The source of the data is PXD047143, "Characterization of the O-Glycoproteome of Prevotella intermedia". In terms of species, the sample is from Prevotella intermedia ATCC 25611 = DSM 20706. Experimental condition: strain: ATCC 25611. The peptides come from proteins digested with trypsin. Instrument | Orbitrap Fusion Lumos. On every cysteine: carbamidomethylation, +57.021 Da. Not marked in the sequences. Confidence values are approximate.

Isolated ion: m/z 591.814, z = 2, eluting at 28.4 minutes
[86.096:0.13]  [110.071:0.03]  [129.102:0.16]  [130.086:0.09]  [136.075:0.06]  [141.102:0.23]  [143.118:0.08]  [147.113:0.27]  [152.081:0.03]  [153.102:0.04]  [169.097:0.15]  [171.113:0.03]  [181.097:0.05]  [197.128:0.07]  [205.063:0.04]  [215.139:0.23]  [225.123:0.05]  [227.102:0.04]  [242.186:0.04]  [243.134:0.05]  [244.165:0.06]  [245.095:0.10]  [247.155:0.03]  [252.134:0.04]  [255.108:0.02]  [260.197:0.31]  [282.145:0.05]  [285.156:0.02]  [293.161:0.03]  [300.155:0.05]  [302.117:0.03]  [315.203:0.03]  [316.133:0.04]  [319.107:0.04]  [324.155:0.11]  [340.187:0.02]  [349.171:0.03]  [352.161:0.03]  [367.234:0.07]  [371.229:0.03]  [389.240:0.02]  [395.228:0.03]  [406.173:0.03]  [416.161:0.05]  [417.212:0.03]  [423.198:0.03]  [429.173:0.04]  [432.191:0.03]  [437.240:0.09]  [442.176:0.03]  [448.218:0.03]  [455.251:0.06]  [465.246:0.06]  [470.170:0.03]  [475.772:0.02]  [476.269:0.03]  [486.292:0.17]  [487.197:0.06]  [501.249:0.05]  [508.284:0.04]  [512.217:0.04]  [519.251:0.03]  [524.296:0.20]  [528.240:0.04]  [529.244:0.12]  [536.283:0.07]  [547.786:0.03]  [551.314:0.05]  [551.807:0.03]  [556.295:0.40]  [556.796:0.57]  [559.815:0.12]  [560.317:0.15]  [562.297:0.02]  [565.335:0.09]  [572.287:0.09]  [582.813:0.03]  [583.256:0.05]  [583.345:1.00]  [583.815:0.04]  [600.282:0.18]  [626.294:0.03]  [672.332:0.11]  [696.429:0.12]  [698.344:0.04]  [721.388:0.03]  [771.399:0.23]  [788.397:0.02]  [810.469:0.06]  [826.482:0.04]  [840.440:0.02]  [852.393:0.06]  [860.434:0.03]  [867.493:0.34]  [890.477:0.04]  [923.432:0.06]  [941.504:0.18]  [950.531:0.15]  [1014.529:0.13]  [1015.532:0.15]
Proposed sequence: APM[Oxidation]GNLPPELK
Chance of being right: 99%
Modifications: oxidation on M3
Formula: C52H87N13O16S
Explained intensity: 65%
Backbone bonds with an ion: 10 of 10
Measured neutral mass: 1181.613 Da
Order not fixed by the main ion series: none
Annotated peaks:
  86.096 L/I immonium
  129.102 y1-18
  130.086 y1-17
  141.102 a2
  147.113 y1
  169.097 b2
  205.063 int M[Oxidation]G
  227.102 int PE
  242.186 y2-18
  245.095 int PM[Oxidation]
  252.134 b3-64
  260.197 y2
  285.156 int GNL
  302.117 int PM[Oxidation]G
  316.133 b3
  319.107 int M[Oxidation]GN
  324.155 int PPE
  340.187 int PEL
  371.229 y3-18
  389.240 y3
  416.161 int PM[Oxidation]GN
  423.198 b5-64
  432.191 int M[Oxidation]GNL
  437.240 int LPPE
  470.170 b5-17
  486.292 y4
  487.197 b5
  524.296 y10-64^2
  529.244 int PM[Oxidation]GNL
  536.283 b6-64
  547.786 y10-17^2
  556.295 y10^2
  559.815 precursor-64^2
  560.317 precursor-64^2 13C
  565.335 y5-18
  572.287 a6
  582.813 precursor-18^2
  583.256 b6-17
  583.345 y5
  600.282 b6
  626.294 int PM[Oxidation]GNLP
  696.429 y6
  810.469 y7
  867.493 y8
  923.432 b9
  950.531 y9-64
  1014.529 y9
  1015.532 y9 13C
Probable second peptide in the scan: EIGIVDQNAPK (2+), giving b2 243.134, y2 244.165, b3 300.155, y3 315.203, y6 672.332, y7 771.399, y9 941.504